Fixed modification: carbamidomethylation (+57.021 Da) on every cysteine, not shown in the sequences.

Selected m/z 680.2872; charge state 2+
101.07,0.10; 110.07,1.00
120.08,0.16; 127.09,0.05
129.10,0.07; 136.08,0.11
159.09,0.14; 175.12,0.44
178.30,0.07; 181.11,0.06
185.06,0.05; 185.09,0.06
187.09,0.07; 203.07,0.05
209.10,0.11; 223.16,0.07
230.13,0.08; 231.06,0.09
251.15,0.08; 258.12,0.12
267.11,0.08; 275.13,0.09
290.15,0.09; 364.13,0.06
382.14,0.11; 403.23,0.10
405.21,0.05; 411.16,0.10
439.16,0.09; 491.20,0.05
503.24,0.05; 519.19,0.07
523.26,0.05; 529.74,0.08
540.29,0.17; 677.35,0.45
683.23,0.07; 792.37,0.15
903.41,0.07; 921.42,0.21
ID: DDAHEDHHIDR
Certainty: secure
Modified residues: none; Formula: C54H78N20O22; Explained intensity: 77%; Backbone bonds with an ion: 9 of 10; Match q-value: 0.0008; Specificity: one end was not made by the enzyme; Order not fixed by the main ion series: none
Fragment annotation: imm(H) = 110.07; y(5) = 677.35; y(1) = 175.12; y(7) = 921.42; y(4) = 540.29; y(6) = 792.37; int HED = 382.14; int AH = 209.10; y(3) = 403.23; a(4) = 411.16; b(4) = 439.16; y(2) = 290.15; int HH = 275.13; b(2) = 231.06; y(8)++ = 529.74; int HE = 267.11; int HI = 251.15; b(6) = 683.23; int HI-CO = 223.16; int HEDH = 519.19; y(7)-H2O = 903.41; int HED-H2O = 364.13; int AH-CO = 181.11; a(2) = 203.07; int DHHI = 503.24; y(4)-NH3 = 523.26

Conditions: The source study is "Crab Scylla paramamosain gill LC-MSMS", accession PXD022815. Material from Scylla paramamosain was analysed. Gill proteins extracted with 8 M urea and sonication, cleaned up, separated by SDS-PAGE in five fractions, in-gel trypsin digestion, fractions pooled; C18 nanoLC with 194 min gradient on Orbitrap Fusion Lumos, DDA HCD; MaxQuant LFQ. Peptides were generated by digestion with trypsin. The mass spectrometer used was Orbitrap Fusion Lumos, with HCD as the fragmentation method.